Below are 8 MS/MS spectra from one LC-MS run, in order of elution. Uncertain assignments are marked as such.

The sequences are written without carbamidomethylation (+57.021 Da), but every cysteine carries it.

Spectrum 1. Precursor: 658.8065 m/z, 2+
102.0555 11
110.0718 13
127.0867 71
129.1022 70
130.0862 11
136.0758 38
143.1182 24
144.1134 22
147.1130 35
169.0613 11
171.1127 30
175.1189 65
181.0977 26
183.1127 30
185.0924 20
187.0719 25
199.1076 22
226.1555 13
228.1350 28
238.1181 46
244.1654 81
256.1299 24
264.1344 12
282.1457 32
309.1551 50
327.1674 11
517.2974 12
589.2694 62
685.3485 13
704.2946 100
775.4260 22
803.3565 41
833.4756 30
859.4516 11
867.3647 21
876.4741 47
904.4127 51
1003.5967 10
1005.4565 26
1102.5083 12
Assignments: 175.1189: y1; 589.2694: y6; 704.2946: y7; 803.3565: y8; 904.4127: y9; 1005.4565: y10; 1102.5083: y11
Rank 1: VDPTTVN[Deamidated]GQGGDR
Confidence: almost certain, 99%

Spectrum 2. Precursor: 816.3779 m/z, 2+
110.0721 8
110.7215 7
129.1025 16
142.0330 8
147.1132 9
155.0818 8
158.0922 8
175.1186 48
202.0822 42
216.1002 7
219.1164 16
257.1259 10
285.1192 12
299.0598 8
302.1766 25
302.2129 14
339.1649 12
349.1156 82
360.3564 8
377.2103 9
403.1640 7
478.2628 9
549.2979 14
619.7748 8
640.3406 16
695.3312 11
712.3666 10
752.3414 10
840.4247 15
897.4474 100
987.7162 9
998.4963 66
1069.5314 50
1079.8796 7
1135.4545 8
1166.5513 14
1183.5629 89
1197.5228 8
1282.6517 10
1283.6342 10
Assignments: 175.1186: y1; 377.2103: y3; 478.2628: y4; 549.2979: y5; 712.3666: y6; 840.4247: y8; 897.4474: y9; 998.4963: y10; 1069.5314: y11; 1183.5629: y12; 1282.6517: y13; 202.0822: b2; 349.1156: b3; 158.0922: y1-17; 695.3312: y6-17; 1166.5513: y12-17; 285.1192: b3-64; 216.1002: int. TGG
Rank 1: SNM[Oxidation]VNATGGAYATTTR with an M+1 precursor
Confidence: almost certain, 99%

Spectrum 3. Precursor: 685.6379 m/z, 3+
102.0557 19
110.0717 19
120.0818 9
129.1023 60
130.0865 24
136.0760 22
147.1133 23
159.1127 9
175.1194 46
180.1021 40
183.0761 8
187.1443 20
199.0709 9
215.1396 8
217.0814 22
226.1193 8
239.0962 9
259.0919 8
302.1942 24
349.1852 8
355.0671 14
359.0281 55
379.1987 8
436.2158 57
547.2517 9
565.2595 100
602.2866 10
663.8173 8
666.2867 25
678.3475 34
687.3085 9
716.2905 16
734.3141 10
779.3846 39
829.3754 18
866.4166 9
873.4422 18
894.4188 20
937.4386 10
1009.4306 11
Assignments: 175.1194: y1; 349.1852: y3; 436.2158: y4; 565.2595: y5; 678.3475: y6; 779.3846: y7; 894.4188: y8; 1009.4306: y9; 716.2905: b7; 829.3754: b8; 547.2517: y5-18; 159.1127: a2; 187.1443: int. TI-28; 199.0709: int. DT-18; 215.1396: int. TI; 217.0814: int. DT; 102.0557: imm(E); 110.0717: imm(H)
Rank 1: VSSSHM[Oxidation]AIDTDDTIESSSR with an M+1 precursor
Confidence: almost certain, 99%

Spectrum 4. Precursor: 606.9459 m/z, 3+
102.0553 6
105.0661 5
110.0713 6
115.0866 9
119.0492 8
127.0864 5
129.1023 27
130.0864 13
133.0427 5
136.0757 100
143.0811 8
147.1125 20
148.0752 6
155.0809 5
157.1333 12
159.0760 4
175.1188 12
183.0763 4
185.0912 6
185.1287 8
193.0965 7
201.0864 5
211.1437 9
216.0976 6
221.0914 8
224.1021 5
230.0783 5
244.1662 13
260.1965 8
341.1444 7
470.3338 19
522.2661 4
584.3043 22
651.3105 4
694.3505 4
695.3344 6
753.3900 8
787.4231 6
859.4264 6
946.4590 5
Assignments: 147.1125: y1; 260.1965: y2; 470.3338: y4; 221.0914: b2; 129.1023: y1-18; 130.0864: y1-17; 193.0965: a2; 211.1437: int. PL; 230.0783: int. GGD; 102.0553: imm(E); 133.0427: imm(C(cam)); 136.0757: imm(Y)
Rank 1: YGGDM[Oxidation]YCNENKPLIK with an M+1 precursor
Confidence: highly likely, 85%

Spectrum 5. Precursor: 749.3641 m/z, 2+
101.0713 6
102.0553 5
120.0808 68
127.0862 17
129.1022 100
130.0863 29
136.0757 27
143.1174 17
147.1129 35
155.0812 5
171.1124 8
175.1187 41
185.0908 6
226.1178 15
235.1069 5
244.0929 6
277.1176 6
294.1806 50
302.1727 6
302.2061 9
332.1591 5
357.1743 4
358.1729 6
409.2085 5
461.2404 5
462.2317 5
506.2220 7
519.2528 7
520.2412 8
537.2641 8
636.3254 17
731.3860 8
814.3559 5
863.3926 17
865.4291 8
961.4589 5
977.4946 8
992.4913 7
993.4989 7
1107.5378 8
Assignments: 147.1129: y1; 294.1806: y2; 409.2085: y3; 537.2641: y4; 636.3254: y5; 992.4913: y8; 1107.5378: y9; 506.2220: b4; 961.4589: b8; 129.1022: y1-18; 130.0863: y1-17; 519.2528: y4-18; 520.2412: y4-17; 235.1069: a2; 244.0929: int. NE; 357.1743: int. NEI; 358.1729: int. KN[Deamidated]N; 101.0713: imm(Q); 102.0553: imm(E); 120.0808: imm(F); 993.4989: y8 M+1
Rank 1: FDKN[Deamidated]NEIVQDFK
Confidence: highly likely, 95%

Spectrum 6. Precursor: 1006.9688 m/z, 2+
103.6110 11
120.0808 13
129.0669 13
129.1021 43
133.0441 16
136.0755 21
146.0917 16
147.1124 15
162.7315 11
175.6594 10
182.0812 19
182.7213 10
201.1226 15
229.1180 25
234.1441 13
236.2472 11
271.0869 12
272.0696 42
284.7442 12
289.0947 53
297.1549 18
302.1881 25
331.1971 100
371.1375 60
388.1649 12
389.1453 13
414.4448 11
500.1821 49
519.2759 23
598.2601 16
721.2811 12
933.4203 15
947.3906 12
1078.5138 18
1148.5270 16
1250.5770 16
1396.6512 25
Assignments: 147.1124: y1; 234.1441: y2; 331.1971: y3; 519.2759: y5; 1148.5270: y11; 1396.6512: y13; 289.0947: b2; 388.1649: b3; 129.1021: y1-18; 933.4203: y17-18^2+; 271.0869: b2-18; 272.0696: b2-17; 371.1375: b3-17; 500.1821: b4-17; 598.2601: b5-18; 201.1226: int. VE-28; 229.1180: int. VE; 389.1453: int. CVE; 120.0808: imm(F); 133.0441: imm(C(cam))
Rank 1: QCVEVFTATQDDVSTPSK with an M+1 precursor
Confidence: highly likely, 90%

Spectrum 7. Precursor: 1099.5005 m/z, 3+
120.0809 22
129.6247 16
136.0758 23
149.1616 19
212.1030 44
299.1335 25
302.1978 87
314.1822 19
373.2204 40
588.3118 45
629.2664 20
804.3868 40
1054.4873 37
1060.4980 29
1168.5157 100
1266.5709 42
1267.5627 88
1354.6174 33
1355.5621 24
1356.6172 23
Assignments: 373.2204: y3; 588.3118: y5; 804.3868: y7; 1054.4873: y9; 1168.5157: y10; 1354.6174: y12; 1266.5709: b12; 212.1030: int. NP; 299.1335: int. SNP; 120.0809: imm(F); 136.0758: imm(Y)
Rank 1: LHEASNNIDASNPNSFTESVNSYTDTNPTR with an M+1 precursor
Confidence: about even, 55%

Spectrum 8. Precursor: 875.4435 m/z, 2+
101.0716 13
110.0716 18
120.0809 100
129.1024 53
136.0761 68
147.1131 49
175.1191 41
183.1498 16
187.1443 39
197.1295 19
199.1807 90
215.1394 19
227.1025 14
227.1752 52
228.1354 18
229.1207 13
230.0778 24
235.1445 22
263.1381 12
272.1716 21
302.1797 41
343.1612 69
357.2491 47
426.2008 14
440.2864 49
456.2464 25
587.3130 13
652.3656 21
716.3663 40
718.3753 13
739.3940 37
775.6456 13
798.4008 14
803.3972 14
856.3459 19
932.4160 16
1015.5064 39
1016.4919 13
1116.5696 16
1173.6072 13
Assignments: 147.1131: y1; 357.2491: y3; 716.3663: y6; 803.3972: y7; 227.1752: b2; 456.2464: b4; 129.1024: y1-18; 440.2864: y4-64; 739.3940: y7-64; 652.3656: b6-18; 1015.5064: b9-18; 1016.4919: b9-17; 199.1807: a2; 187.1443: int. LT-28; 197.1295: int. LT-18; 215.1394: int. LT; 228.1354: int. LN; 229.1207: int. DL; 230.0778: int. ND; 343.1612: int. LND; 120.0809: imm(F)
Rank 1: LLNDLTFESPDM[Oxidation]PIK with an M+1 precursor
Confidence: highly likely, 90%

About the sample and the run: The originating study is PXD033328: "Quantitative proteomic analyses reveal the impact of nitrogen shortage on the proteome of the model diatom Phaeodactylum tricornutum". Biological source: Phaeodactylum tricornutum. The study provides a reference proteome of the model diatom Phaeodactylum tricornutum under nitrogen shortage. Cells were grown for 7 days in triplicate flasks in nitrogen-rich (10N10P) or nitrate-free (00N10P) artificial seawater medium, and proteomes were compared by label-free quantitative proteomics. 20 µg protein stacked in NuPAGE gel, in-gel trypsin digestion, tip-based strong cation exchange into 4 fractions, C18 desalting; nanoLC (Reprosil C18, 140 min gradient) on Q Exactive HF, data-dependent MS/MS. Sample conditions: strain: Pt1 CCMP2561; material: cells; time: 7 days. Proteins were cut into peptides with trypsin. Run on Q Exactive HF, fragmented with HCD.